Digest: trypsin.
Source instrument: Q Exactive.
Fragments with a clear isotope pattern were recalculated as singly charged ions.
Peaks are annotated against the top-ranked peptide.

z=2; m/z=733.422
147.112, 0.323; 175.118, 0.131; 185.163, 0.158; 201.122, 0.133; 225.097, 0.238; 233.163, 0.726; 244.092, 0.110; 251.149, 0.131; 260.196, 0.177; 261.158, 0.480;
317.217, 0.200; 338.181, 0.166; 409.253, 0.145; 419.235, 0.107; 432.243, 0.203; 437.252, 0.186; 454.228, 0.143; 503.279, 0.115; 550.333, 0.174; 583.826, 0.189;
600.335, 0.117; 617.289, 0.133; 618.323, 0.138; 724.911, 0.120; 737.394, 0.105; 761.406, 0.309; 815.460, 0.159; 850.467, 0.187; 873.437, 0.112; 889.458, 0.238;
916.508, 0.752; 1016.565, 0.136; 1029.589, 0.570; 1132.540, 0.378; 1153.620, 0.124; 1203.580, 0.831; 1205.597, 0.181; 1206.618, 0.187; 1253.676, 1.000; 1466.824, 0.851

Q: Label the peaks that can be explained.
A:
147.112	y(1)
185.163	a(2)
260.196	y(2)
338.181	int(SHL)
409.253	a(4)
419.235	b(4)-18
437.252	b(4)
503.279	y(4)
550.333	b(5)
583.826	y(10)^2+
724.911	precursor-17^2+
815.460	y(7)
850.467	b(8)
916.508	y(8)
1029.589	y(9)
1253.676	y(11)

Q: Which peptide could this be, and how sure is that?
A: LVSHLTAQLNELK
Assignment confidence: 99%

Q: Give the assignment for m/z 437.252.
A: It is b(4) at m/z 437.252: the first 4 residues (LVSH), charge 1+.

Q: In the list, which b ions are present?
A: b4, b5 and b8.